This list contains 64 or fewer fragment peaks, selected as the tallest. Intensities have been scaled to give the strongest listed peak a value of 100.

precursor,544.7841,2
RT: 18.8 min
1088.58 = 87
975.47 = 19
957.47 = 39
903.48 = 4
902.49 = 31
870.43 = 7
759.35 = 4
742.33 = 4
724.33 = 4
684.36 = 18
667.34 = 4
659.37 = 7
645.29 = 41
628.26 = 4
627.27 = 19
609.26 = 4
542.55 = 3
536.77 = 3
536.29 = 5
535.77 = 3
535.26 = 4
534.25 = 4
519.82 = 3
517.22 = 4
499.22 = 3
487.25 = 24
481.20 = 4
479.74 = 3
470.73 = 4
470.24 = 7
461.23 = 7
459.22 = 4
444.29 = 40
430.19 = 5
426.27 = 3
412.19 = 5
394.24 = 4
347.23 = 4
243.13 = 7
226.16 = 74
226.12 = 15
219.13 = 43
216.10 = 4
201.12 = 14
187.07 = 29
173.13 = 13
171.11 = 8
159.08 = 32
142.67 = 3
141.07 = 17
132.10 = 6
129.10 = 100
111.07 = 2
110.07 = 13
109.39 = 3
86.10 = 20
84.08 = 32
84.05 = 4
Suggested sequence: GEDKSQPKSI
Certainty: 99%
PTMs: none
Protein: Protein phosphatase 1 regulatory subunit 12A (PPP1R12A, O14974)
Measured neutral mass: 1087.554 Da
Explained peaks: {"132.10": "y1 +I", "219.13": "y2 +S", "347.23": "y3 +K", "444.29": "y4 +P", "659.37": "y6 +SQ", "394.24": "y7++ +K", "902.49": "y8 +D", "187.07": "b2 +GE", "430.19": "b4 +DK", "517.22": "b5 +S", "645.29": "b6 +Q", "742.33": "b7 +P", "870.43": "b8 +K", "957.47": "b9 +S", "201.12": "y2-H2O", "426.27": "y4-H2O", "412.19": "b4-H2O", "499.22": "b5-H2O", "627.27": "b6-H2O", "628.26": "b6-NH3", "724.33": "b7-H2O", "470.24": "b9-H2O++", "470.73": "b9-NH3++", "159.08": "a2", "535.77": "parent-H2O++", "216.10": "internal-SQ", "226.12": "internal-QP", "226.16": "internal-PK", "459.22": "internal-DKSQ", "84.05": "immonium E-H2O", "84.08": "immonium K-NH3", "86.10": "immonium L/I"}

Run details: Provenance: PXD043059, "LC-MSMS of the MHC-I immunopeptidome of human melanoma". Organism of origin: Homo sapiens. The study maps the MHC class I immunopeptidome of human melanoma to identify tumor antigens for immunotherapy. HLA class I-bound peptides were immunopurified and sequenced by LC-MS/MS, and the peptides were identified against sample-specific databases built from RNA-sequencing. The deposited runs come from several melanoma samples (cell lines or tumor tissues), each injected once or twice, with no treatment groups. The sample: extract: MHC class I immunoprecipitated peptides. The workflow contained no protease digestion step. Data were collected on orbitrap.